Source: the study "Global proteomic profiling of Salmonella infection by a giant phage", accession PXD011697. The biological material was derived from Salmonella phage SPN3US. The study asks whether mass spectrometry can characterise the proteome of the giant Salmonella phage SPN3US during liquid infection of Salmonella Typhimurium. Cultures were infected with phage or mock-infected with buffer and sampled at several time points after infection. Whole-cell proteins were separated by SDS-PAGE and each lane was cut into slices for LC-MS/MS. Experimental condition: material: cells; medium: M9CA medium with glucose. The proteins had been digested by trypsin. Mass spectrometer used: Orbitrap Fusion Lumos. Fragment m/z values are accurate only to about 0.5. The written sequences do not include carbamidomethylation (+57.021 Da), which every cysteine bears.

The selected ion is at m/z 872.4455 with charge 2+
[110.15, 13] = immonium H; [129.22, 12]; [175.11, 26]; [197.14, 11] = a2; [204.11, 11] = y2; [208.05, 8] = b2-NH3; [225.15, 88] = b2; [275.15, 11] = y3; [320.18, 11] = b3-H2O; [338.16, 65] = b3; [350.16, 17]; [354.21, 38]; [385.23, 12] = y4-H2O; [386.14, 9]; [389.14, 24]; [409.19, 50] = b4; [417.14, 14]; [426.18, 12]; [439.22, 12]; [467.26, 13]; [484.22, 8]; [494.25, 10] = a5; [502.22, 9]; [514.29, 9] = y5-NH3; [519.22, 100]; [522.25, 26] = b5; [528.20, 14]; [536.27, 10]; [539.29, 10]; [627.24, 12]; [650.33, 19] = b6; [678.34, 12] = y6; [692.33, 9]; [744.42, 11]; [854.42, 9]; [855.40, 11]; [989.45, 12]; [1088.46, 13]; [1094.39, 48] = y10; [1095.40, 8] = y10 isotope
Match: SHLALQPGFDFQQAGK (very strong, 99%)
Modified residues: none; Bond coverage: 8 of 15; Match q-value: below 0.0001; Precursor neutral mass: 1742.876 Da; Residues the ladder does not order: S1-H2, P7-D10, F11-Q13, G15-K16